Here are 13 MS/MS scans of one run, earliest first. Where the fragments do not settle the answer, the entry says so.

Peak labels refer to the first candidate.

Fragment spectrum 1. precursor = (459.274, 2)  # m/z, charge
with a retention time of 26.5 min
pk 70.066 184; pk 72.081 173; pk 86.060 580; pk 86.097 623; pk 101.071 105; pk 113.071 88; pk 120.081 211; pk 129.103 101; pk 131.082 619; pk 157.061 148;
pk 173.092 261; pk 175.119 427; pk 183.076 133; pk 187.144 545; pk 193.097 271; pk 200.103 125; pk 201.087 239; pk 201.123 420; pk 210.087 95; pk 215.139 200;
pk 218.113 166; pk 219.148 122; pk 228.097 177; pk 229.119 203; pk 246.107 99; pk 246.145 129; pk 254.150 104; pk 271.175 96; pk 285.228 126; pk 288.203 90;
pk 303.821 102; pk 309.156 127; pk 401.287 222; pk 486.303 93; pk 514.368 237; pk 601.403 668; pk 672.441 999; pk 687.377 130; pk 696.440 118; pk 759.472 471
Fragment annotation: 175.12: y1 +R, 288.20: y2 +L, 401.29: y3 +I, 514.37: y4 +I, 601.40: y5 +S, 672.44: y6 +A, 759.47: y7 +S, 246.11: b2 +[+57.0215]-TS, 271.18: y2-NH3, 228.10: b2-H2O, 131.08: a1, 218.11: a2, 201.12: SI internal, 86.10: immonium L/I
Matches:
1. [+57.0215]-TSASIILR (85%)
Molecular formula: C39H72N12O13
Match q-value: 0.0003
Measured neutral mass: 916.533 Da

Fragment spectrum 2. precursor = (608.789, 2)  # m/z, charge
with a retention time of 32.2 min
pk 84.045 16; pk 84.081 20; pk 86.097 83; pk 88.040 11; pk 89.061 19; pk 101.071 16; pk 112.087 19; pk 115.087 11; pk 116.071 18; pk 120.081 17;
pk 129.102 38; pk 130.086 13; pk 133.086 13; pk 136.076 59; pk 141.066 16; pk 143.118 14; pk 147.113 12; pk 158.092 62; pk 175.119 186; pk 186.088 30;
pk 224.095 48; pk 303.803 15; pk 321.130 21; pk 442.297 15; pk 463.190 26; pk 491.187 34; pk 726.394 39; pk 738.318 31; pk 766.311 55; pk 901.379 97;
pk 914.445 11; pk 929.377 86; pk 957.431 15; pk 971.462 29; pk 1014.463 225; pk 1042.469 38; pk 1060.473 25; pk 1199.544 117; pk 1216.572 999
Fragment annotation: 175.12: y1 +R, 726.39: y5, 186.09: b2 +NA, 491.19: b5 +GPE[+21.9819], 766.31: b7 +FQ, 929.38: b8 +Y, 1042.47: b9 +I, 1014.46: y8-NH3, 158.09: a2, 463.19: a5, 738.32: a7, 901.38: a8, 1216.57: parent, 84.05: immonium Q-NH3, 86.10: immonium L/I, 101.07: immonium Q, 112.09: immonium R-NH3, 120.08: immonium F, 136.08: immonium Y
Matches:
1. NAGPEFQYIR plus a sodium ion in place of a proton (+21.982 Da), site not determined (90%)
Measured neutral mass: 1215.563 Da

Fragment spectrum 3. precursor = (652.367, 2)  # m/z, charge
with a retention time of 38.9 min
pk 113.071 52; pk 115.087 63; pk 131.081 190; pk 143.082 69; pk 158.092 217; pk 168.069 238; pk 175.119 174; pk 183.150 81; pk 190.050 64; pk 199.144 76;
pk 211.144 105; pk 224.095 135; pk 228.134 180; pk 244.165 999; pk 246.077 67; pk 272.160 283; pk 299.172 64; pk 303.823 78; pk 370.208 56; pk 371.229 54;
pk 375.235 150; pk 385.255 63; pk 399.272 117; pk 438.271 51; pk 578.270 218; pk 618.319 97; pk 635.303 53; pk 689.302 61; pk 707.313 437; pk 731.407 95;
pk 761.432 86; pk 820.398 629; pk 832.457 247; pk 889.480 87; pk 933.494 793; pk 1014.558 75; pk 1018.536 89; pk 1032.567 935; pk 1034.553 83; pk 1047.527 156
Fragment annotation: 175.12: y1 +R, 375.24: y3 +SI, 618.32: y5 +QD, 731.41: y6 +L, 832.46: y7 +T, 933.49: y8 +T, 1032.57: y9 +V, 272.16: b2 +[+57.0215]-TI, 371.23: b3 +V, 158.09: y1-NH3, 1014.56: y9-H2O, 131.08: a1, 244.17: a2
Matches:
1. [+57.0215]-TIVTTLQDSIR (45%)
Measured neutral mass: 1302.719 Da

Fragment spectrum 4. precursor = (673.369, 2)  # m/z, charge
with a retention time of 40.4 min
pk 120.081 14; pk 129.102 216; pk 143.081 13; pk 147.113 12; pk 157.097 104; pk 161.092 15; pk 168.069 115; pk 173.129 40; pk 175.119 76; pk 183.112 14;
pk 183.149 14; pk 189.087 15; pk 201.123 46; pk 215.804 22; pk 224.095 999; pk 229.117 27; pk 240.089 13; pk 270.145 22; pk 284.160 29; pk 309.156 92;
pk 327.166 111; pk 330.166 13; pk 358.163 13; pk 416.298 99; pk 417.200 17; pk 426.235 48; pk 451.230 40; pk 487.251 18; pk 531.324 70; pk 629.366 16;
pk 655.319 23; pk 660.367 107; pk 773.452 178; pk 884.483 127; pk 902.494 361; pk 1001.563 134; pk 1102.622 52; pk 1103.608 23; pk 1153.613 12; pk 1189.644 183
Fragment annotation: 175.12: y1 +R, 416.30: y3 +LK, 531.32: y4 +D, 660.37: y5 +E, 773.45: y6 +L, 902.49: y7 +E, 1001.56: y8 +V, 1189.64: y10 +ST, 157.10: b1 +[+43.0058]-I, 884.48: y7-H2O, 327.17: b3-H2O, 426.24: b4-H2O, 1153.61: b10-H2O, 129.10: a1, 161.09: ST-CO internal, 173.13: TV-CO internal, 183.11: TV-H2O internal, 189.09: ST internal, 201.12: TV internal, 229.12: VE internal, 330.17: TVE internal, 358.16: LED internal, 417.20: STVE internal
Matches:
1. [+43.0058]-ISTVELEDLKR (90%)
Molecular formula: C57H100N16O21
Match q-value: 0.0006
Measured neutral mass: 1344.723 Da

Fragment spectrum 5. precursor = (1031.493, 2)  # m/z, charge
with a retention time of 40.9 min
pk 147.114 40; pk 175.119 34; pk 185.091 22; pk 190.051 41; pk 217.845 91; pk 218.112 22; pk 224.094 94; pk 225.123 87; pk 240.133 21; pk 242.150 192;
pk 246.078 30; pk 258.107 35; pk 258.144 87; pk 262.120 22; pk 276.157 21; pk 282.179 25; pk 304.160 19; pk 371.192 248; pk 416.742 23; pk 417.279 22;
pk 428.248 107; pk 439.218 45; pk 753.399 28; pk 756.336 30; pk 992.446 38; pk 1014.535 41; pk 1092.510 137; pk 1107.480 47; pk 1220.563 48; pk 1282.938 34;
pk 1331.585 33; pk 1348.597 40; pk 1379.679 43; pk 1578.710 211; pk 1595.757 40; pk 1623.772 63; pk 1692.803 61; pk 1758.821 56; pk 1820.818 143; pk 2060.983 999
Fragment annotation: 147.11: y1 +K, 276.16: y2 +E, 439.22: y3 +Y, 756.34: y6 +TSE, 1107.48: y9 +D[+21.9819]IT, 1220.56: y10 +L, 1578.71: y13 +TEQ, 1820.82: y15 +EI, 242.15: b2 +IQ, 371.19: b3 +E, 1092.51: b9, 1623.77: b14, 258.14: y2-H2O, 1331.59: y11-NH3, 225.12: b2-NH3, 258.11: QE internal
Matches:
1. IQEITEQLDITTSEYEK with a sodium ion in place of a proton (+21.982 Da) (unlocalised) (90%)
Measured neutral mass: 2060.971 Da

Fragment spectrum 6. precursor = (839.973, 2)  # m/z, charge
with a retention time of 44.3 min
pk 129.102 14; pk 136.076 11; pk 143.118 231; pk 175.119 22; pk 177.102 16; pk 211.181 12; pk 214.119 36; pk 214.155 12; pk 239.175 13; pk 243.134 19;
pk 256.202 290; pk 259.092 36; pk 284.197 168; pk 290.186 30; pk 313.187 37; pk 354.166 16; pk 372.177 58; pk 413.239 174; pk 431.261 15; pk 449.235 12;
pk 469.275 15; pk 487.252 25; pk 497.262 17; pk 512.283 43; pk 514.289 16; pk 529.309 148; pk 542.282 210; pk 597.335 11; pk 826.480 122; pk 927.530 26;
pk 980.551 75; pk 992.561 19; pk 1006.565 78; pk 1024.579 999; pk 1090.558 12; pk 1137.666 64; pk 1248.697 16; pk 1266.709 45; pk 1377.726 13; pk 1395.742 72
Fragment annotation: 175.12: y1 +R, 529.31: y5, 826.48: y8 +PTV, 927.53: y9 +T, 1024.58: y10 +P, 1137.67: y11 +L, 1266.71: y12 +E, 1395.74: y13 +E, 284.20: b2 +[+57.0215]-IL, 413.24: b3 +E, 542.28: b4 +E, 512.28: y5-NH3, 1006.57: y10-H2O, 1248.70: y12-H2O, 1377.73: y13-H2O, 143.12: a1, 256.20: a2, 514.29: a4, 243.13: LE internal, 259.09: EE internal, 354.17: LEE-H2O internal, 372.18: LEE internal
Matches:
1. [+57.0215]-ILEELPTPTVPGSLR (70%)
Measured neutral mass: 1677.931 Da

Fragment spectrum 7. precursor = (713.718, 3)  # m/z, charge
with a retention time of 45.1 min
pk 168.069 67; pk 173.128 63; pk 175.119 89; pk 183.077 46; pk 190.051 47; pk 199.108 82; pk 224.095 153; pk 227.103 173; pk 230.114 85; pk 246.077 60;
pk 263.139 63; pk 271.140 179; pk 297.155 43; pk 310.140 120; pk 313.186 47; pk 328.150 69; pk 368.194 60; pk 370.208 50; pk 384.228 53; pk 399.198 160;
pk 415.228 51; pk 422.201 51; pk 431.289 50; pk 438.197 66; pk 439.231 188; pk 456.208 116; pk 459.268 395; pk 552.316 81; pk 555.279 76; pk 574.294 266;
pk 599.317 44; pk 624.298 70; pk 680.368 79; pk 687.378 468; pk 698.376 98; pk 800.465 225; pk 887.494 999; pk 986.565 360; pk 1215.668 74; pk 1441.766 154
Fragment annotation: 175.12: y1 +R, 459.27: y4 +NGL, 574.29: y5 +D, 687.38: y6 +L, 800.47: y7 +I, 887.49: y8 +S, 986.57: y9 +V, 1215.67: y11 +TQ, 1441.77: y13 +PE, 271.14: b3 +AQA, 384.23: b4 +L, 599.32: b6 +QS, 183.08: b2-NH3, 680.37: b7-H2O, 199.11: PE-CO internal, 227.10: PE internal, 230.11: TQ internal, 310.14: PET-H2O internal, 313.19: QAL internal, 328.15: PET internal, 456.21: PETQ internal, 555.28: PETQV internal
Matches:
1. AQALQSVPETQVSILDNGLR (99%)
Molecular formula: C91H155N27O32
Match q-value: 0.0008
Measured neutral mass: 2138.132 Da

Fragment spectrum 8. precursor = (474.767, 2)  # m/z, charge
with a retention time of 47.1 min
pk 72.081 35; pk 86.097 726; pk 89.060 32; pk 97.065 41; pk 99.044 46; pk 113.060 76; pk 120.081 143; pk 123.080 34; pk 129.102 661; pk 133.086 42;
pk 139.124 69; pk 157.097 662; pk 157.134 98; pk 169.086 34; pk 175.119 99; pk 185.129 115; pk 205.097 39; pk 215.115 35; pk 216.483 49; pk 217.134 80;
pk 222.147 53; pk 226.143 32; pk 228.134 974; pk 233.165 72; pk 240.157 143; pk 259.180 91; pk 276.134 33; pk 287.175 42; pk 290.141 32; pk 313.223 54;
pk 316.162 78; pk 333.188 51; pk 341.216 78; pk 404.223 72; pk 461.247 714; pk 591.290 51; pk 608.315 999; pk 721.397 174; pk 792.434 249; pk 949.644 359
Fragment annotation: 175.12: y1 +R, 333.19: y3 +TG, 404.22: y4 +A, 461.25: y5 +G, 608.32: y6 +F, 721.40: y7 +I, 792.43: y8 +A, 157.10: b1 +[+43.0058]-I, 228.13: b2 +A, 341.22: b3 +I, 215.12: y2-NH3, 316.16: y3-NH3, 591.29: y6-NH3, 129.10: a1, 313.22: a3, 157.13: AI-CO internal, 185.13: AI internal, 205.10: FG internal, 276.13: FGA internal, 86.10: immonium L/I, 120.08: immonium F
Matches:
1. [+43.0058]-IAIFGATGR (90%)
Molecular formula: C42H69N13O12
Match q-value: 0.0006
Measured neutral mass: 947.519 Da

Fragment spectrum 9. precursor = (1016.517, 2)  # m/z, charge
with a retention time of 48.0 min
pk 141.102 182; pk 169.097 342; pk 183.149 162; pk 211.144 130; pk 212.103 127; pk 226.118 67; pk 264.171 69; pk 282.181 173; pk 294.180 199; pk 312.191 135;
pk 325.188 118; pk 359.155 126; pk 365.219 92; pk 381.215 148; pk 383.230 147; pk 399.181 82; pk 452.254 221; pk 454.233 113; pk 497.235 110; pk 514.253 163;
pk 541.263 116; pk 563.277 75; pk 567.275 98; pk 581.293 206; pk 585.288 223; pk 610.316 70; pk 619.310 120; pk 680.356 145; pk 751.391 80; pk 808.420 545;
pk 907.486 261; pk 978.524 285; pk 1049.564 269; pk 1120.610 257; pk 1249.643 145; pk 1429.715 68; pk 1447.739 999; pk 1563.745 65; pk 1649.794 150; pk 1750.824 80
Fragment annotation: 294.18: y2 +FK, 381.22: y3 +S, 452.25: y4 +A, 581.29: y5 +E, 680.36: y6 +V, 751.39: y7 +A, 808.42: y8 +G, 907.49: y9 +V, 978.52: y10 +A, 1049.56: y11 +A, 1120.61: y12 +A, 1249.64: y13 +E, 1447.74: y15 +PT, 1649.79: y17 +SD, 169.10: b2 +AP, 282.18: b3 +I, 383.23: b4 +T, 585.29: b6 +SD, 563.28: y5-H2O, 1429.72: y15-H2O, 264.17: b3-H2O, 365.22: b4-H2O, 567.28: b6-H2O, 141.10: a2, 183.15: PI-CO internal, 211.14: PI internal, 312.19: PIT internal, 514.25: PITSD internal, 541.26: PTEAAA internal
Matches:
1. APITSDPTEAAAVGAVEASFK (99%)
Molecular formula: C89H142N22O32
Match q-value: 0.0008
Measured neutral mass: 2031.019 Da

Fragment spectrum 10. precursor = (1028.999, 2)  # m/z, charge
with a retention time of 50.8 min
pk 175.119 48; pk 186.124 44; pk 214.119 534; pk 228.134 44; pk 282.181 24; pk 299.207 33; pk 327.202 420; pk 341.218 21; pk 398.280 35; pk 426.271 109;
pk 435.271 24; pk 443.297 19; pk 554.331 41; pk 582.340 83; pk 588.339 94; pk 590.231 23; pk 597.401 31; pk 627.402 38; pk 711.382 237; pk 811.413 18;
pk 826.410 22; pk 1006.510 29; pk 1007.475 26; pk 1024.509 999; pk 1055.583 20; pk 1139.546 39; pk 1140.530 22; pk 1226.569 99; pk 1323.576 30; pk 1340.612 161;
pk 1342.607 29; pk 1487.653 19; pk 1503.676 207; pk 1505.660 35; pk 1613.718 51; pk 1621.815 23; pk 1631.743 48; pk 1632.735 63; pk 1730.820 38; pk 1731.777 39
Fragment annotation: 175.12: y1 +R, 435.27: y3 +FL, 582.34: y4 +F, 711.38: y5 +E, 826.41: y6 +D, 1024.51: y8 +PT, 1139.55: y9 +D, 1226.57: y10 +S, 1340.61: y11 +N, 1503.68: y12 +Y, 1631.74: y13 +Q, 214.12: b2 +[+57.0215]-VG, 327.20: b3 +L, 426.27: b4 +V, 554.33: b5 +Q, 1007.48: y8-NH3, 1323.58: y11-NH3, 1613.72: y13-H2O, 186.12: a2, 299.21: a3, 228.13: VQ internal, 341.22: LVQ internal, 1632.74: y13 13C
Matches:
1. [+57.0215]-VGLVQYNSDPTDEFFLR (75%)
Measured neutral mass: 2055.983 Da

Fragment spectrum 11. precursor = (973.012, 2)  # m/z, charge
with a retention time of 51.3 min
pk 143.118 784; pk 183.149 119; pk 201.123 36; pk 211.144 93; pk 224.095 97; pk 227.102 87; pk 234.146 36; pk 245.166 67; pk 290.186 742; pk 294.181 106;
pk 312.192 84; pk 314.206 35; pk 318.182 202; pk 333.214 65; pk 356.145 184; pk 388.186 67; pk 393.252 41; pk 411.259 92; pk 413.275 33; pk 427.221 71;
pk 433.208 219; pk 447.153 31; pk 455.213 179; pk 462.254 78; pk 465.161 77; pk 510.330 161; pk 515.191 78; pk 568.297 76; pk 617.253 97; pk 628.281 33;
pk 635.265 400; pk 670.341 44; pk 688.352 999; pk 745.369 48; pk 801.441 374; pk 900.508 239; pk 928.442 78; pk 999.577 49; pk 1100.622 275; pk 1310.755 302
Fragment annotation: 234.15: y2 +SK, 333.21: y3 +V, 462.25: y4 +E, 688.35: y6 +PE, 801.44: y7 +L, 900.51: y8 +V, 999.58: y9 +V, 1100.62: y10 +T, 1310.76: y12 +PI, 318.18: b2 +[+57.0215]-LF, 433.21: b3 +D, 635.27: b5 +SD, 670.34: y6-H2O, 617.25: b5-H2O, 928.44: b8-H2O, 143.12: a1, 290.19: a2, 183.15: PI-CO internal, 201.12: TV internal, 211.14: PI internal, 227.10: PE internal, 294.18: PIT-H2O internal, 312.19: PIT internal, 314.21: ITV internal, 356.15: PEE internal, 411.26: PITV internal, 413.28: ITVV internal, 427.22: DPIT internal, 455.21: PEEV internal, 465.16: FDSD internal, 510.33: PITVV internal
Matches:
1. [+57.0215]-LFDSDPITVVLPEEVSK (75%)
Measured neutral mass: 1944.009 Da

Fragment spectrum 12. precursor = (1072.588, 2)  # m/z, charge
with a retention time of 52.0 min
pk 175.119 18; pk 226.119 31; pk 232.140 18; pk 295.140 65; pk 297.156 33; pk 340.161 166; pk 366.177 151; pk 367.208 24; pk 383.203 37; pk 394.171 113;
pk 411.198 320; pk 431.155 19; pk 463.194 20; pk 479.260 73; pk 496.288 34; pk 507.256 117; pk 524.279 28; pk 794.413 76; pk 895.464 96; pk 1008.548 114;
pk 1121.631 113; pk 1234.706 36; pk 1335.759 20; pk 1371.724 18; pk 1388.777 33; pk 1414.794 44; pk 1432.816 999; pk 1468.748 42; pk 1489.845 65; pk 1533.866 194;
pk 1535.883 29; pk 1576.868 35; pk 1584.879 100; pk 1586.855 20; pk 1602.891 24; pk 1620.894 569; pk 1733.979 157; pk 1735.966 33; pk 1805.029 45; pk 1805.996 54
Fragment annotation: 175.12: y1 +R, 232.14: y2 +G, 794.41: y7, 895.46: y8 +T, 1008.55: y9 +L, 1121.63: y10 +L, 1234.71: y11 +L, 1335.76: y12 +T, 1432.82: y13 +P, 1533.87: y14 +T, 1620.89: y15 +S, 1733.98: y16 +L, 1805.03: y17 +A, 340.16: b3 +[+57.0215]-GPQ, 411.20: b4 +A, 524.28: b5 +L, 1414.79: y13-H2O, 1602.89: y15-H2O, 394.17: b4-NH3, 507.26: b5-NH3, 383.20: a4, 496.29: a5, 226.12: PQ internal, 297.16: PQA internal
Matches:
1. [+57.0215]-GPQALSTPTLLLTGTQLYGR (65%)
Measured neutral mass: 2143.161 Da

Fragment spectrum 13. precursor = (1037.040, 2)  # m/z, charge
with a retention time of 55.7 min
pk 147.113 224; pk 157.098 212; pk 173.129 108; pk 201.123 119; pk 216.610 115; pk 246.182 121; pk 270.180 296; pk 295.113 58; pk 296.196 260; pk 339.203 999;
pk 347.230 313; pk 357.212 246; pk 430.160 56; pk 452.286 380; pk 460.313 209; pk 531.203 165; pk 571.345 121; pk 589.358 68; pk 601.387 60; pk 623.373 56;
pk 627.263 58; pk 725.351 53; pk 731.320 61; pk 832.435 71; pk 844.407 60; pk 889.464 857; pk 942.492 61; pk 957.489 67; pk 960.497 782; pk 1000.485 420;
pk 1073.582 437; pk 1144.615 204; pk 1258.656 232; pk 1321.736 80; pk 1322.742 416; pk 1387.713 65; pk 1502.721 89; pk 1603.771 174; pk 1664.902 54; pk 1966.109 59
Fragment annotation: 147.11: y1 +K, 246.18: y2 +V, 347.23: y3 +T, 460.31: y4 +L, 589.36: y5 +E, 832.44: y7 +NE, 889.46: y8 +G, 960.50: y9 +A, 1073.58: y10 +L, 1144.62: y11 +A, 1258.66: y12 +N, 1387.71: y13 +E, 1502.72: y14 +D, 1603.77: y15 +T, 157.10: b1 +[+43.0058]-L, 270.18: b2 +I, 357.21: b3 +S, 571.35: b5 +LT, 1000.49: b9, 942.49: y9-H2O, 339.20: b3-H2O, 452.29: b4-H2O, 173.13: IS-CO internal, 201.12: IS internal
Matches:
1. [+43.0058]-LISLTDENALAGNEELTVK (90%)
Molecular formula: C88H149N23O34
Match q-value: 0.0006
Measured neutral mass: 2072.065 Da

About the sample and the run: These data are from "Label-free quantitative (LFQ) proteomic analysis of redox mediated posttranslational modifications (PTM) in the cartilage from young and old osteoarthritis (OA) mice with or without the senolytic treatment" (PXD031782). Sample origin: Mus musculus. Peptides were produced with trypsin as the protease. The data come from Q Exactive HF.